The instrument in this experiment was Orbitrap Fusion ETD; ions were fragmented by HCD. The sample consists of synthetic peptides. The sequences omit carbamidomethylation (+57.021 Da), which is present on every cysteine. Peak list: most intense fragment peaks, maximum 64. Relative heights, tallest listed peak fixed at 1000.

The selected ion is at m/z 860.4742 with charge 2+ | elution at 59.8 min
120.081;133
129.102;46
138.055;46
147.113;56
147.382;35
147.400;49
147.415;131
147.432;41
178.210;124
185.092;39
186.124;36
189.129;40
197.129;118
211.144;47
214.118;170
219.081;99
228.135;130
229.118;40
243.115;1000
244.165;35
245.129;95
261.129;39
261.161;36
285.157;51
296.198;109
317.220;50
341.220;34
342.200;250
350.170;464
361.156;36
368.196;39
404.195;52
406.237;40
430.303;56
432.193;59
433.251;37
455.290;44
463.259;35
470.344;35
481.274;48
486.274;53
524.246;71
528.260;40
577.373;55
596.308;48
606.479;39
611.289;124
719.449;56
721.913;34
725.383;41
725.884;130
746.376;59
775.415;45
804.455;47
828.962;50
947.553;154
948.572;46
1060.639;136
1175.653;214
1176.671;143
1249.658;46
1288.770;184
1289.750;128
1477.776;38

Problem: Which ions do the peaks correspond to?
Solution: 147.113: y1 | 317.220: y3 | 430.303: y4 | 577.373: y5 | 719.449: y7 | 947.553: y9 | 1060.639: y10 | 1288.770: y12 | 214.118: b3 | 285.157: b4 | 432.193: b5 | 129.102: y1-H2O | 368.196: b5-CH4SO | 481.274: b6-CH4SO | 596.308: b7-CH4SO | 186.124: a3 | 404.195: a5 | 228.135: internal-GVA | 342.200: internal-LDL | 120.081: Imm-F | 948.572: y9 M+1

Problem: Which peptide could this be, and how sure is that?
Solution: GGVAM[Oxidation]LDLDLAAFLAVK
Certainty: 0.99
Not ruled out: none

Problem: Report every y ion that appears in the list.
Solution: y1, y3, y4, y5, y7, y9, y10 and y12.